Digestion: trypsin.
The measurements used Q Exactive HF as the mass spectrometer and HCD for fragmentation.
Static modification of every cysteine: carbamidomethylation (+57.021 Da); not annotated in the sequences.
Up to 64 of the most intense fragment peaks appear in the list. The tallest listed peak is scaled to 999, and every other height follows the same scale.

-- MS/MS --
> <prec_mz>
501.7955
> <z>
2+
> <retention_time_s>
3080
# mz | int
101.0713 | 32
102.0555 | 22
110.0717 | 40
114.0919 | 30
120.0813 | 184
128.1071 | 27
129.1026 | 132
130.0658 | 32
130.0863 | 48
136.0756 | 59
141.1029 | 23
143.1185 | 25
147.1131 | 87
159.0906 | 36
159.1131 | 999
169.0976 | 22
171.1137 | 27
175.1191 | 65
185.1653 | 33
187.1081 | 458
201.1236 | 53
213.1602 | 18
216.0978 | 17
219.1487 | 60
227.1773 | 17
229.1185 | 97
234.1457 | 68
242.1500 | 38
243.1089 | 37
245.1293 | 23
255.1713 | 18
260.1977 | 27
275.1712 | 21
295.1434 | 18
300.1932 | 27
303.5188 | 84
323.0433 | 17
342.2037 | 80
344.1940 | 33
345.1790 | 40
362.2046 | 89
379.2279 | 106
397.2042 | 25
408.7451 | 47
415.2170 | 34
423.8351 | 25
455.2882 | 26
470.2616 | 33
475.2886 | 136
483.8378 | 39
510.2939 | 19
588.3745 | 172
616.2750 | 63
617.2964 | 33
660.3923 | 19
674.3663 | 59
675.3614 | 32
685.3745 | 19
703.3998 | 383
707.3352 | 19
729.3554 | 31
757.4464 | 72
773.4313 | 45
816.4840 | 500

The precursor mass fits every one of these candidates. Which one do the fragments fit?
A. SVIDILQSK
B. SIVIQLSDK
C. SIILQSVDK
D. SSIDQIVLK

Pick A, SVIDILQSK.

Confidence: 99%
Peak assignments: y1 = 147.1131 | y2 = 234.1457 | y3 = 362.2046 | y4 = 475.2886 | y5 = 588.3745 | y6 = 703.3998 | y7 = 816.4840 | y7²⁺ = 408.7451 | b2 = 187.1081 | b3 = 300.1932 | b4 = 415.2170 | y1-H2O = 129.1026 | y1-NH3 = 130.0863 | y3-H2O = 344.1940 | y3-NH3 = 345.1790 | b2-H2O = 169.0976 | b5-H2O = 510.2939 | a2 = 159.1131 | VI-CO internal = 185.1653 | ID-CO internal = 201.1236 | VI internal = 213.1602 | QS internal = 216.0978 | IL internal = 227.1773 | ID internal = 229.1185 | LQ internal = 242.1500 | IDI internal = 342.2037 | IDIL internal = 455.2882 | DILQ internal = 470.2616 | immonium Q = 101.0713